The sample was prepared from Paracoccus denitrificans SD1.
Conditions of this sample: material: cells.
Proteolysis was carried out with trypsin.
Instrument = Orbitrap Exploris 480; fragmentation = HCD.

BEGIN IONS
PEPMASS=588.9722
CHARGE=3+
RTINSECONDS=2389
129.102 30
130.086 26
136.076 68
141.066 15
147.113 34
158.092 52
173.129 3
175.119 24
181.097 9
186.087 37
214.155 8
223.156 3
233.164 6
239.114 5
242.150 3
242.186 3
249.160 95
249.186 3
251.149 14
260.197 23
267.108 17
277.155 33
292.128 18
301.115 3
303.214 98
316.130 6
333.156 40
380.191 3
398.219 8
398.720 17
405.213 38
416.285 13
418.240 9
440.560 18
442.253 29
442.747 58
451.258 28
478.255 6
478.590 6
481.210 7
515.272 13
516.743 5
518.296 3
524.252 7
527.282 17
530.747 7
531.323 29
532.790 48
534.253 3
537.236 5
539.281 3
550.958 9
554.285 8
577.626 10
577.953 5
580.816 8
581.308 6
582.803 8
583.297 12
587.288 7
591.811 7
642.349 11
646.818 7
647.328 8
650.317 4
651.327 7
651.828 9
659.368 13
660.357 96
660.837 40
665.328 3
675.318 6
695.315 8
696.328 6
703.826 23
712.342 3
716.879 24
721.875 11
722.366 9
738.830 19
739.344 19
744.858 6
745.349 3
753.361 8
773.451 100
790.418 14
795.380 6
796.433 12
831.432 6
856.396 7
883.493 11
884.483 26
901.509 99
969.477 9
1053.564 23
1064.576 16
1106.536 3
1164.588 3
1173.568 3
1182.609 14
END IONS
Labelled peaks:
147.113: y1 +K
260.197: y2 +L
416.285: y4 +GV
659.368: y6 +QD
796.433: y7 +H
398.720: y7++
1053.564: y10 +SGI
527.282: y10++
1182.609: y11 +E
591.811: y11++
716.879: y13++ +LH
478.255: y13+++
790.418: y14++ +F
550.958: y15+++ +A
186.087: b2 +NA
333.156: b3 +F
583.297: b5 +LH
712.342: b6 +E
856.396: b8 +SG
969.477: b9 +I
1106.536: b10 +H
675.318: b12++ +QD
703.826: b13++ +G
753.361: b14++ +V
129.102: y1-H2O
130.086: y1-NH3
242.186: y2-H2O
642.349: y6-NH3
1164.588: y11-H2O
582.803: y11-H2O++
651.327: y12-H2O++
651.828: y12-NH3++
316.130: b3-NH3
695.315: b6-NH3
158.092: a2
301.115: int(QDG)
380.191: int(LHE)
398.219: int(FLH)
478.590: y13+++ 13C
Candidate: NAFLHESGIHQDGVLK
Estimated probability: 99%
Other candidates: n/a
Mods: none
Elemental formula: C78H121N23O24
Error: -0.4 ppm
Share of listed intensity explained: 30%
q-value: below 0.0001
Protein's organism: Paracoccus denitrificans
Observed mass: 1763.895 Da